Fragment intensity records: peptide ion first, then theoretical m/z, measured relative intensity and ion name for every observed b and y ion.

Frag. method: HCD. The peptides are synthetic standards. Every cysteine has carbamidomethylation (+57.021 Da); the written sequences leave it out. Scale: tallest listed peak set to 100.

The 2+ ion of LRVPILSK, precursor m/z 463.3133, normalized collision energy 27
147.113 36 y1
233.660 7 b4 2+
234.145 79 y2
270.192 6 b2
290.202 1 b5 2+
346.745 4 b6 2+
347.229 16 y3
369.261 8 b3
390.261 5 b7 2+
460.313 1 y4
466.314 1 b4
557.366 7 y5
579.398 59 b5
656.434 9 y6
692.482 100 b6
779.514 40 b7

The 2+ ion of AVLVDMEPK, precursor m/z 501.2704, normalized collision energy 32
147.113 7 y1
171.113 68 b2
244.166 100 y2
284.197 20 b3
373.208 5 y3
416.218 2 y7 2+
504.249 25 y4
619.276 66 y5
718.344 60 y6
831.428 79 y7
930.496 1 y8

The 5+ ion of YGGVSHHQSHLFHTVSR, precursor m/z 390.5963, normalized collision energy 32
175.119 27 y1
221.092 5 b2
262.151 51 y2
278.114 3 b3
300.167 33 y5 2+
361.219 54 y3
373.701 10 y6 2+
430.243 11 y7 2+
450.234 28 y11 3+
462.267 100 y4
464.214 16 b5
495.920 17 y12 3+
498.772 12 y8 2+
524.931 30 y13 3+
542.288 12 y9 2+
557.954 6 y14 3+
576.961 5 y15 3+
592.285 3 b16 3+
599.326 58 y5
606.318 15 y10 2+
674.847 43 y11 2+
743.377 3 y12 2+
746.394 54 y6
859.478 23 y7
996.537 9 y8
1083.569 17 y9
1211.628 6 y10

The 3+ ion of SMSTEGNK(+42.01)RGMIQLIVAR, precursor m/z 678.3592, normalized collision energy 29
175.119 2 y1
219.080 11 b2
306.112 3 b3
345.224 1 y3
458.309 4 y4
571.393 5 y5
578.853 2 y10 2+
663.906 3 y11 2+
699.451 6 y6
720.927 3 y12 2+
749.438 36 y13 2+
812.535 2 y7
813.959 23 y14 2+
864.483 28 y15 2+
907.999 100 y16 2+
973.519 3 y17 2+

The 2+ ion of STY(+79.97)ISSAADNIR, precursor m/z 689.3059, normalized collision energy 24
175.119 7 y1
189.087 13 b2
288.203 3 y2
402.246 6 y3
432.117 51 b3
517.273 13 y4
545.201 43 b4
588.310 36 y5
595.266 13 y10 2+
632.233 14 b5
645.790 11 y11 2+
659.347 28 y6
719.265 3 b6
746.379 38 y7
790.302 10 b7
833.411 100 y8
861.339 3 b8
946.495 38 y9
976.366 2 b9
1189.525 29 y10
1203.493 3 b11

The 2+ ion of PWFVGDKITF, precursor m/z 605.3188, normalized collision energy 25
166.086 16 y1
267.134 40 y2
284.139 100 b2
431.208 44 b3
472.255 8 b8 2+
508.313 4 y4
522.779 28 b9 2+
530.276 20 b4
556.792 8 y9 2+
680.361 40 y6
702.325 12 b6
779.430 36 y7
830.420 12 b7
926.498 92 y8
943.504 32 b8
1044.551 8 b9
1112.578 16 y9

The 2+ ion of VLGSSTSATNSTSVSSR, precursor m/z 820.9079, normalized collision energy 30
175.119 6 y1
213.160 41 b2
262.151 7 y2
270.181 18 b3
349.183 34 y3
357.213 9 b4
444.245 3 b5
448.251 9 y4
535.283 22 y5
545.293 2 b6
599.289 3 y12 2+
636.331 19 y6
703.362 2 b8
714.832 4 y15 2+
723.363 31 y7
771.374 6 y16 2+
837.406 50 y8
938.454 100 y9
1009.491 67 y10
1096.523 90 y11
1197.571 51 y12
1284.603 43 y13
1371.635 13 y14
1428.656 63 y15

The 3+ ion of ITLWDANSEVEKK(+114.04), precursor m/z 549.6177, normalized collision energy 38
215.139 79 b2
261.156 70 y1
328.223 3 b3
389.251 100 y2
474.243 5 y7 2+
514.302 9 b4
518.293 65 y3
617.362 80 y4
629.329 14 b5
700.366 4 b6
746.404 23 y5
833.436 35 y6
947.479 17 y7
1018.516 17 y8
1133.543 25 y9
1319.623 7 y10

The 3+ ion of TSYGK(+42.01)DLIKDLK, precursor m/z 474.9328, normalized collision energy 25
147.113 4 y1
189.087 20 b2
260.197 27 y2
375.224 2 y3
503.319 2 y4
507.813 3 y8 2+
536.324 33 y9 2+
582.301 6 b10 2+
616.403 2 y5
617.856 100 y10 2+
661.372 32 y11 2+
729.487 1 y6
844.514 2 y7
1071.641 2 y9

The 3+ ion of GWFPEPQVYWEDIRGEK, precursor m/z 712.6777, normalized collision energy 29
147.113 8 y1
244.108 88 b2
391.176 8 b3
489.278 2 y4
516.759 3 y8 2+
598.291 4 y9 2+
602.362 11 y5
647.825 4 y10 2+
717.389 6 y6
760.381 100 y12 2+
824.902 9 y13 2+
846.432 7 y7
873.428 97 y14 2+
946.963 31 y15 2+
1032.511 10 y8
1195.574 11 y9
1294.643 9 y10
1519.754 7 y12

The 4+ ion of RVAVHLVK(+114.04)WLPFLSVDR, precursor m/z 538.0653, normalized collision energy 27
175.119 9 y1
238.627 1 y4 2+
282.174 12 b5 2+
290.146 5 y2
295.169 8 y5 2+
338.716 14 b6 2+
388.250 10 b7 2+
389.214 15 y3
401.908 3 b9 3+
417.229 62 y7 2+
426.282 10 b4
439.603 26 b10 3+
471.954 27 b11 3+
473.771 2 y8 2+
476.246 94 y4
509.319 11 b8 2+
520.977 22 b12 3+
558.672 13 b13 3+
563.341 12 b5
589.330 78 y5
602.359 21 b9 2+
658.901 69 b10 2+
676.425 7 b6
707.427 2 b11 2+
736.399 36 y6
737.414 17 y11 2+
775.494 14 b7
780.962 23 b12 2+
833.452 100 y7

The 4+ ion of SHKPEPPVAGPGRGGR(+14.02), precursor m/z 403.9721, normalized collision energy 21
225.098 10 b2
290.148 4 b5 2+
303.178 2 y3
307.180 2 y6 2+
313.182 9 y10 3+
335.691 11 y7 2+
338.674 50 b6 2+
345.533 73 y11 3+
353.193 4 b3
371.209 53 y8 2+
387.201 18 b7 2+
420.744 29 y9 2+
420.898 2 y13 3+
436.735 17 b8 2+
450.246 2 b4
463.597 17 y14 3+
469.270 100 y10 2+
472.253 3 b9 2+
509.283 4 y15 3+
517.796 26 y11 2+
579.289 17 b5
676.341 2 b6

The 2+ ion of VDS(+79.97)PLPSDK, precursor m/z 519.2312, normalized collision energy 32
147.113 10 y1
215.103 15 b2
262.140 6 y2
328.684 7 y6 2+
349.172 7 y3
382.101 10 b3
446.225 100 y4
469.697 2 y8 2+
559.309 11 y5
592.238 2 b5
656.361 32 y6
823.360 9 y7
938.387 14 y8